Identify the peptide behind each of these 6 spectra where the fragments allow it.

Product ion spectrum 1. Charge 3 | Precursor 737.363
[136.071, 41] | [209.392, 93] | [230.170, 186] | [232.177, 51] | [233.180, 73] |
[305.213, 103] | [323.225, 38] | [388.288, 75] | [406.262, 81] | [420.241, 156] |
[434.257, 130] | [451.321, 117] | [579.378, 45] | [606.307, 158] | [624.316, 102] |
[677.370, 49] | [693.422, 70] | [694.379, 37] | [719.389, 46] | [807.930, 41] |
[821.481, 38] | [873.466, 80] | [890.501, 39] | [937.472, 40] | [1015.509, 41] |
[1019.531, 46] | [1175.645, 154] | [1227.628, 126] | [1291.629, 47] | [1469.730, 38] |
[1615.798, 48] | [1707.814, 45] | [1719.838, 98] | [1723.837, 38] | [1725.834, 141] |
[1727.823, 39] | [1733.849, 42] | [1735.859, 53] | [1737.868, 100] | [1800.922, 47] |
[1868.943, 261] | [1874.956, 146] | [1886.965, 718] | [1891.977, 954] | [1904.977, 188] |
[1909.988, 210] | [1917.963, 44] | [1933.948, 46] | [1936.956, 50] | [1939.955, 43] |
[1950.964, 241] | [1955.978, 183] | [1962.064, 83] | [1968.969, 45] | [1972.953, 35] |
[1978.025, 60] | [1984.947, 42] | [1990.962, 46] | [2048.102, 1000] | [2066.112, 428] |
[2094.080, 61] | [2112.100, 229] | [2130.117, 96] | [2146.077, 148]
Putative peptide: [+304.2071]-EM[+15.9949]LQDRES[+79.9663]QNQK[+304.2071] - fairly high, 90%
Molecular formula: C75[13C]14H151N22[15N]4O34PS
Theoretical neutral mass: 2209.0695 Da
Share of listed intensity explained: 11%
Backbone bonds with an ion: 6 of 11
Species: Homo sapiens
Measured neutral mass: 2209.067 Da
Assignments:
[136.071, 41] = ? | [209.392, 93] = ? | [230.170, 186] = ? | [232.177, 51] = ? | [233.180, 73] = ? |
[305.213, 103] = whole tag | [323.225, 38] = ? | [388.288, 75] = ? | [406.262, 81] = a1 | [420.241, 156] = ? |
[434.257, 130] = b1 | [451.321, 117] = y1 | [579.378, 45] = y2 | [606.307, 158] = ? | [624.316, 102] = ? |
[677.370, 49] = ? | [693.422, 70] = y3 | [694.379, 37] = b3 | [719.389, 46] = ? | [807.930, 41] = ? |
[821.481, 38] = y4 | [873.466, 80] = b5-CH4SO | [890.501, 39] = y5-H3PO4 | [937.472, 40] = ? | [1015.509, 41] = ? |
[1019.531, 46] = ? | [1175.645, 154] = y7-H3PO4 | [1227.628, 126] = ? | [1291.629, 47] = b8-H3PO4 | [1469.730, 38] = ? |
[1615.798, 48] = ? | [1707.814, 45] = ? | [1719.838, 98] = ? | [1723.837, 38] = ? | [1725.834, 141] = ? |
[1727.823, 39] = ? | [1733.849, 42] = ? | [1735.859, 53] = ? | [1737.868, 100] = ? | [1800.922, 47] = ? |
[1868.943, 261] = ? | [1874.956, 146] = ? | [1886.965, 718] = ? | [1891.977, 954] = ? | [1904.977, 188] = ? |
[1909.988, 210] = ? | [1917.963, 44] = ? | [1933.948, 46] = ? | [1936.956, 50] = ? | [1939.955, 43] = ? |
[1950.964, 241] = ? | [1955.978, 183] = ? | [1962.064, 83] = ? | [1968.969, 45] = ? | [1972.953, 35] = ? |
[1978.025, 60] = ? | [1984.947, 42] = ? | [1990.962, 46] = ? | [2048.102, 1000] = ? | [2066.112, 428] = ? |
[2094.080, 61] = ? | [2112.100, 229] = ? | [2130.117, 96] = ? | [2146.077, 148] = ?

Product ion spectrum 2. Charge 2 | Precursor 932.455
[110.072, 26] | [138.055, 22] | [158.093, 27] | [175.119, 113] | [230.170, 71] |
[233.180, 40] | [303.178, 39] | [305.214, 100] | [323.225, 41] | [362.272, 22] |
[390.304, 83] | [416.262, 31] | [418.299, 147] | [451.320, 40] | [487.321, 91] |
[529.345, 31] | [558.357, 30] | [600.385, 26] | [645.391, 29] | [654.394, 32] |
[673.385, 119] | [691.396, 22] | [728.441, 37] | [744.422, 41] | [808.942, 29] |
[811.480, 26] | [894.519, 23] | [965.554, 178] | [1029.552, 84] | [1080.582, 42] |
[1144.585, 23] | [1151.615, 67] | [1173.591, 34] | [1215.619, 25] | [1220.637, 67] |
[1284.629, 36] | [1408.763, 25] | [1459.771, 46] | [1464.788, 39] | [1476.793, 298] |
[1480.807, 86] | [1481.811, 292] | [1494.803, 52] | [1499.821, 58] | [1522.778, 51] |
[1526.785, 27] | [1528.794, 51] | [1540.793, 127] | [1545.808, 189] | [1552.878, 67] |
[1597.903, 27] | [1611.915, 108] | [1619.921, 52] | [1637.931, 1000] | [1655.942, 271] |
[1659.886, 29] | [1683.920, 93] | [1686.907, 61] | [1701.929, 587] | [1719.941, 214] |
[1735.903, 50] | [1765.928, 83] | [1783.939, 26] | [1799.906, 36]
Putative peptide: [+304.2071]-IS[+79.9663]ADAM[+15.9949]M[+15.9949]QALLGAR - fairly high, 90%
Molecular formula: C68[13C]7H132N19[15N]2O27PS2
Theoretical neutral mass: 1862.8956 Da
Share of listed intensity explained: 18%
Backbone bonds with an ion: 7 of 13
Species: Homo sapiens
Measured neutral mass: 1862.895 Da
Assignments:
[110.072, 26] = ? | [138.055, 22] = ? | [158.093, 27] = y1-NH3 | [175.119, 113] = y1 | [230.170, 71] = ? |
[233.180, 40] = ? | [303.178, 39] = y3 | [305.214, 100] = whole tag | [323.225, 41] = ? | [362.272, 22] = ? |
[390.304, 83] = a1 | [416.262, 31] = y4 | [418.299, 147] = b1 | [451.320, 40] = ? | [487.321, 91] = b2-H3PO4 |
[529.345, 31] = y5 | [558.357, 30] = b3-H3PO4 | [600.385, 26] = y6 | [645.391, 29] = ? | [654.394, 32] = ? |
[673.385, 119] = b4-H3PO4 | [691.396, 22] = ? | [728.441, 37] = y7 | [744.422, 41] = b5-H3PO4 | [808.942, 29] = ? |
[811.480, 26] = y8-CH4SO | [894.519, 23] = ? | [965.554, 178] = ? | [1029.552, 84] = y10-CH4SO | [1080.582, 42] = ? |
[1144.585, 23] = y11-CH4SO | [1151.615, 67] = ? | [1173.591, 34] = ? | [1215.619, 25] = y12-CH4SO | [1220.637, 67] = ? |
[1284.629, 36] = ? | [1408.763, 25] = ? | [1459.771, 46] = ? | [1464.788, 39] = ? | [1476.793, 298] = ? |
[1480.807, 86] = ? | [1481.811, 292] = ? | [1494.803, 52] = ? | [1499.821, 58] = ? | [1522.778, 51] = ? |
[1526.785, 27] = ? | [1528.794, 51] = ? | [1540.793, 127] = ? | [1545.808, 189] = ? | [1552.878, 67] = ? |
[1597.903, 27] = ? | [1611.915, 108] = ? | [1619.921, 52] = ? | [1637.931, 1000] = ? | [1655.942, 271] = ? |
[1659.886, 29] = ? | [1683.920, 93] = ? | [1686.907, 61] = ? | [1701.929, 587] = ? | [1719.941, 214] = ? |
[1735.903, 50] = ? | [1765.928, 83] = ? | [1783.939, 26] = ? | [1799.906, 36] = ?

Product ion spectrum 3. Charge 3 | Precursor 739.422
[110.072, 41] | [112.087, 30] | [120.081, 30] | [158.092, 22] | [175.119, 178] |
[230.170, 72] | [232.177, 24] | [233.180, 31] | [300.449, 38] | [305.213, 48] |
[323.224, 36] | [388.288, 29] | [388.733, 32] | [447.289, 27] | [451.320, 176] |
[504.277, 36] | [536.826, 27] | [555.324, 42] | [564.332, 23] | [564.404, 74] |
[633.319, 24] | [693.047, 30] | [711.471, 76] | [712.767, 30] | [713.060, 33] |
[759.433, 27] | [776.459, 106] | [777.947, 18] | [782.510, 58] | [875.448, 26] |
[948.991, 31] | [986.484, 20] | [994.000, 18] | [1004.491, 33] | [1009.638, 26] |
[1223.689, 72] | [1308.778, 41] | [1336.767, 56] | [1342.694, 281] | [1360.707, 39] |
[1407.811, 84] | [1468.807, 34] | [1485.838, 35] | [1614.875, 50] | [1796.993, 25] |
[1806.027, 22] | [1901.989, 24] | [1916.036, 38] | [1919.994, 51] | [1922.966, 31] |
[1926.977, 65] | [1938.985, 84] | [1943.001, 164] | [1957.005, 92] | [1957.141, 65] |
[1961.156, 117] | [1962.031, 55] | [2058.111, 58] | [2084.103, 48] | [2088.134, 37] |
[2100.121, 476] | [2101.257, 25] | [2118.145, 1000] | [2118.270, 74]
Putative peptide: [+304.2071]-SK[+304.2071]S[+79.9663]TDNLAFLK[+304.2071] - low, 55% or [+304.2071]-S[+79.9663]K[+304.2071]STDNLAFLK[+304.2071] - low, 40%
Too few site-determining ions to place the modification firmly.
Species: Homo sapiens
Measured neutral mass: 2215.244 Da
Assignments, taking the likeliest candidate:
[110.072, 41] = ? | [112.087, 30] = ? | [120.081, 30] = imm F | [158.092, 22] = ? | [175.119, 178] = ? |
[230.170, 72] = ? | [232.177, 24] = ? | [233.180, 31] = ? | [300.449, 38] = ? | [305.213, 48] = whole tag |
[323.224, 36] = ? | [388.288, 29] = ? | [388.733, 32] = ? | [447.289, 27] = b3-H3PO4++ | [451.320, 176] = y1 |
[504.277, 36] = ? | [536.826, 27] = ? | [555.324, 42] = b5-H3PO4++ | [564.332, 23] = ? | [564.404, 74] = y2 |
[633.319, 24] = ? | [693.047, 30] = ? | [711.471, 76] = y3 | [712.767, 30] = ? | [713.060, 33] = ? |
[759.433, 27] = ? | [776.459, 106] = ? | [777.947, 18] = b9-H3PO4++ | [782.510, 58] = y4 | [875.448, 26] = ? |
[948.991, 31] = ? | [986.484, 20] = ? | [994.000, 18] = ? | [1004.491, 33] = ? | [1009.638, 26] = y6 |
[1223.689, 72] = b6-H3PO4 | [1308.778, 41] = ? | [1336.767, 56] = b7-H3PO4 | [1342.694, 281] = ? | [1360.707, 39] = ? |
[1407.811, 84] = b8-H3PO4 | [1468.807, 34] = ? | [1485.838, 35] = ? | [1614.875, 50] = ? | [1796.993, 25] = ? |
[1806.027, 22] = ? | [1901.989, 24] = ? | [1916.036, 38] = ? | [1919.994, 51] = ? | [1922.966, 31] = ? |
[1926.977, 65] = ? | [1938.985, 84] = ? | [1943.001, 164] = ? | [1957.005, 92] = ? | [1957.141, 65] = ? |
[1961.156, 117] = ? | [1962.031, 55] = ? | [2058.111, 58] = ? | [2084.103, 48] = ? | [2088.134, 37] = ? |
[2100.121, 476] = ? | [2101.257, 25] = ? | [2118.145, 1000] = ? | [2118.270, 74] = ?

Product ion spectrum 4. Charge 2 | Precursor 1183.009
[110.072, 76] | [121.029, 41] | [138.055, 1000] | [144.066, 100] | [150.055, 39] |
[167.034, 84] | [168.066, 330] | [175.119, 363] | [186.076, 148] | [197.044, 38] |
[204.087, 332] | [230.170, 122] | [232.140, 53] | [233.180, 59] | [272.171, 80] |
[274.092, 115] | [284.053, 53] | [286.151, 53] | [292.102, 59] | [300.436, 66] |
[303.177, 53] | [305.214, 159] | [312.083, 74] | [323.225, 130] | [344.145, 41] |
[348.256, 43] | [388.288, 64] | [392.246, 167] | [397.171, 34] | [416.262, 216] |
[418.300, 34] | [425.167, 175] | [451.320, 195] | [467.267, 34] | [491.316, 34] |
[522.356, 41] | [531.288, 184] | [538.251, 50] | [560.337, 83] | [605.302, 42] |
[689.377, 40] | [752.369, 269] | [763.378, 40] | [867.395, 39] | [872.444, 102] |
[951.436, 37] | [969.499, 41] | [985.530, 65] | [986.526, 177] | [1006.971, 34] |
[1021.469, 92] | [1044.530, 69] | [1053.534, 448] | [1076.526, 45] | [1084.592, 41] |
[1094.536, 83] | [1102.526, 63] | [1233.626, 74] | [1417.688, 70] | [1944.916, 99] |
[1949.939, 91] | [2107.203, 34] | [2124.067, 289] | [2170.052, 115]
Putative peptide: [+304.2071]-SVS[+79.9663]ENS[+79.9663]LVAM[+15.9949]DFSGQTGR - fairly high, 90%
Molecular formula: C85[13C]7H152N24[15N]2O40P2S
Theoretical neutral mass: 2364.0031 Da
Share of listed intensity explained: 19%
Backbone bonds with an ion: 7 of 17
Species: Homo sapiens
Measured neutral mass: 2364.003 Da
Assignments:
[110.072, 76] = ? | [121.029, 41] = ? | [138.055, 1000] = ? | [144.066, 100] = ? | [150.055, 39] = ? |
[167.034, 84] = ? | [168.066, 330] = ? | [175.119, 363] = y1 | [186.076, 148] = ? | [197.044, 38] = ? |
[204.087, 332] = ? | [230.170, 122] = ? | [232.140, 53] = y2 | [233.180, 59] = ? | [272.171, 80] = ? |
[274.092, 115] = ? | [284.053, 53] = ? | [286.151, 53] = ? | [292.102, 59] = ? | [300.436, 66] = ? |
[303.177, 53] = ? | [305.214, 159] = whole tag | [312.083, 74] = ? | [323.225, 130] = ? | [344.145, 41] = ? |
[348.256, 43] = ? | [388.288, 64] = ? | [392.246, 167] = b1 | [397.171, 34] = ? | [416.262, 216] = ? |
[418.300, 34] = ? | [425.167, 175] = ? | [451.320, 195] = ? | [467.267, 34] = ? | [491.316, 34] = b2 |
[522.356, 41] = ? | [531.288, 184] = ? | [538.251, 50] = ? | [560.337, 83] = b3-H3PO4 | [605.302, 42] = y6 |
[689.377, 40] = b4-H3PO4 | [752.369, 269] = y7 | [763.378, 40] = ? | [867.395, 39] = y8 | [872.444, 102] = ? |
[951.436, 37] = ? | [969.499, 41] = ? | [985.530, 65] = ? | [986.526, 177] = ? | [1006.971, 34] = ? |
[1021.469, 92] = y10-CH4SO | [1044.530, 69] = ? | [1053.534, 448] = ? | [1076.526, 45] = ? | [1084.592, 41] = ? |
[1094.536, 83] = ? | [1102.526, 63] = ? | [1233.626, 74] = y12-CH4SO | [1417.688, 70] = ? | [1944.916, 99] = ? |
[1949.939, 91] = ? | [2107.203, 34] = ? | [2124.067, 289] = ? | [2170.052, 115] = ?

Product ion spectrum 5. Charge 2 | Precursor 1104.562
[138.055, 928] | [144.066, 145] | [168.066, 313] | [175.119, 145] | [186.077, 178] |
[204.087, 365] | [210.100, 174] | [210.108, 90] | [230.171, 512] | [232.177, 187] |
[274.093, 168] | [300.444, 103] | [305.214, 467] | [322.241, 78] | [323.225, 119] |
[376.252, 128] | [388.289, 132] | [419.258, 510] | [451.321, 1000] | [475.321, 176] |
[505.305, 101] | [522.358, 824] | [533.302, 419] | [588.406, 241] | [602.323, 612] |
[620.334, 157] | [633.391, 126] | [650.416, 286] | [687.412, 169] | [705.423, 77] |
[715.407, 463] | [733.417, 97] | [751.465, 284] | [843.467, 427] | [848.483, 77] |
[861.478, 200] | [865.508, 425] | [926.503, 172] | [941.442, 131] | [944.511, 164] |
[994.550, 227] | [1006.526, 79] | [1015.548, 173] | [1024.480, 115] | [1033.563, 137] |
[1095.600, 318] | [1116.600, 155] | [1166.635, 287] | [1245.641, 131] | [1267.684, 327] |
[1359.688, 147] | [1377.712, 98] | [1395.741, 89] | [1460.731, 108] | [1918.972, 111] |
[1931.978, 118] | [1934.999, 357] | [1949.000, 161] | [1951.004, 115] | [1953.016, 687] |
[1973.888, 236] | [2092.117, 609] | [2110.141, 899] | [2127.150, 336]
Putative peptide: [+304.2071]-NNS[+79.9663]LQTATENTQAK[+304.2071] - high, 98%
Molecular formula: C76[13C]14H153N22[15N]4O35P
Theoretical neutral mass: 2207.1080 Da
Share of listed intensity explained: 48%
Backbone bonds with an ion: 12 of 13
Species: Homo sapiens
Measured neutral mass: 2207.109 Da
Assignments:
[138.055, 928] = ? | [144.066, 145] = ? | [168.066, 313] = ? | [175.119, 145] = ? | [186.077, 178] = ? |
[204.087, 365] = ? | [210.100, 174] = ? | [210.108, 90] = ? | [230.171, 512] = ? | [232.177, 187] = ? |
[274.093, 168] = ? | [300.444, 103] = ? | [305.214, 467] = whole tag | [322.241, 78] = ? | [323.225, 119] = ? |
[376.252, 128] = ? | [388.289, 132] = ? | [419.258, 510] = b1 | [451.321, 1000] = y1 | [475.321, 176] = ? |
[505.305, 101] = a2 | [522.358, 824] = y2 | [533.302, 419] = b2 | [588.406, 241] = ? | [602.323, 612] = b3-H3PO4 |
[620.334, 157] = ? | [633.391, 126] = y3-NH3 | [650.416, 286] = y3 | [687.412, 169] = ? | [705.423, 77] = ? |
[715.407, 463] = b4-H3PO4 | [733.417, 97] = ? | [751.465, 284] = y4 | [843.467, 427] = b5-H3PO4 | [848.483, 77] = y5-NH3 |
[861.478, 200] = ? | [865.508, 425] = y5 | [926.503, 172] = ? | [941.442, 131] = b5 | [944.511, 164] = b6-H3PO4 |
[994.550, 227] = y6 | [1006.526, 79] = ? | [1015.548, 173] = b7-H3PO4 | [1024.480, 115] = b6-H2O | [1033.563, 137] = ? |
[1095.600, 318] = y7 | [1116.600, 155] = b8-H3PO4 | [1166.635, 287] = y8 | [1245.641, 131] = b9-H3PO4 | [1267.684, 327] = y9 |
[1359.688, 147] = b10-H3PO4 | [1377.712, 98] = ? | [1395.741, 89] = y10 | [1460.731, 108] = b11-H3PO4 | [1918.972, 111] = ? |
[1931.978, 118] = ? | [1934.999, 357] = ? | [1949.000, 161] = ? | [1951.004, 115] = ? | [1953.016, 687] = ? |
[1973.888, 236] = ? | [2092.117, 609] = ? | [2110.141, 899] = ? | [2127.150, 336] = ?

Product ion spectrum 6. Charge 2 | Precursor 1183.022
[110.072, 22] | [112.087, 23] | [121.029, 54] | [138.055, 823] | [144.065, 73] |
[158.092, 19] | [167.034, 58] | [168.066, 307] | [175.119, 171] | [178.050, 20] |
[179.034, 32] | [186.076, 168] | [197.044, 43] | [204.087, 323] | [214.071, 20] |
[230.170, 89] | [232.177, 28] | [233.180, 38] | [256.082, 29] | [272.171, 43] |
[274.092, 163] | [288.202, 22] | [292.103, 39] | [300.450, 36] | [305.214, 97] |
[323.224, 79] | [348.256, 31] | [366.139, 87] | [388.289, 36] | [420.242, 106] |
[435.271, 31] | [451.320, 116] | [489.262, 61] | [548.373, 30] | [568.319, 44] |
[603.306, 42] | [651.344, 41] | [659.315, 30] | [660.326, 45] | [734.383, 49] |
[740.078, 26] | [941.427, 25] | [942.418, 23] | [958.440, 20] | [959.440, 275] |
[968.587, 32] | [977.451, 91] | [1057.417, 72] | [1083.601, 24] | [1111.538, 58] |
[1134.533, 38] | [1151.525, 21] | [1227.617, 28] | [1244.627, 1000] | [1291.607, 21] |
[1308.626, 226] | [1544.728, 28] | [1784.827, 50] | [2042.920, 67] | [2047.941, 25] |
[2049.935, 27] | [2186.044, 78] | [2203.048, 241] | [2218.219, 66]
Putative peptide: [+304.2071]-DS[+79.9663]NGPSDPGGGIEM[+15.9949]SEFIR - high, 98%
Molecular formula: C89[13C]7H151N24[15N]2O39PS
Theoretical neutral mass: 2364.0266 Da
Share of listed intensity explained: 38%
Backbone bonds with an ion: 6 of 18
Species: Homo sapiens
Measured neutral mass: 2364.029 Da
Assignments:
[110.072, 22] = ? | [112.087, 23] = imm R-NH3 | [121.029, 54] = ? | [138.055, 823] = ? | [144.065, 73] = ? |
[158.092, 19] = y1-NH3 | [167.034, 58] = ? | [168.066, 307] = ? | [175.119, 171] = y1 | [178.050, 20] = ? |
[179.034, 32] = ? | [186.076, 168] = ? | [197.044, 43] = ? | [204.087, 323] = ? | [214.071, 20] = ? |
[230.170, 89] = ? | [232.177, 28] = ? | [233.180, 38] = ? | [256.082, 29] = ? | [272.171, 43] = ? |
[274.092, 163] = ? | [288.202, 22] = y2 | [292.103, 39] = ? | [300.450, 36] = ? | [305.214, 97] = whole tag |
[323.224, 79] = ? | [348.256, 31] = ? | [366.139, 87] = ? | [388.289, 36] = ? | [420.242, 106] = b1 |
[435.271, 31] = y3 | [451.320, 116] = ? | [489.262, 61] = b2-H3PO4 | [548.373, 30] = ? | [568.319, 44] = ? |
[603.306, 42] = b3-H3PO4 | [651.344, 41] = y5 | [659.315, 30] = ? | [660.326, 45] = b4-H3PO4 | [734.383, 49] = y6-CH4SO |
[740.078, 26] = ? | [941.427, 25] = ? | [942.418, 23] = ? | [958.440, 20] = ? | [959.440, 275] = b7-H3PO4 |
[968.587, 32] = ? | [977.451, 91] = ? | [1057.417, 72] = b7 | [1083.601, 24] = ? | [1111.538, 58] = ? |
[1134.533, 38] = ? | [1151.525, 21] = ? | [1227.617, 28] = ? | [1244.627, 1000] = y12-CH4SO | [1291.607, 21] = y12-NH3 |
[1308.626, 226] = y12 | [1544.728, 28] = ? | [1784.827, 50] = ? | [2042.920, 67] = ? | [2047.941, 25] = ? |
[2049.935, 27] = ? | [2186.044, 78] = ? | [2203.048, 241] = ? | [2218.219, 66] = ?

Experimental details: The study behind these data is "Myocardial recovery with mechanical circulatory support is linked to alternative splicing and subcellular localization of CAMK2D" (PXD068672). Sample source (organism): Homo sapiens. The study looks for molecular signatures of myocardial recovery after left ventricular assist device (LVAD) support in heart failure. Paired pre- and post-LVAD left ventricular samples from responders and non-responders, plus non-failing control hearts, were profiled by TMTpro quantitative proteomics and phosphoproteomics. Cleavage enzyme: trypsin. Spectra from Q Exactive HF-X. Where isotope peaks gave a fragment's charge, it was converted to its singly charged m/z.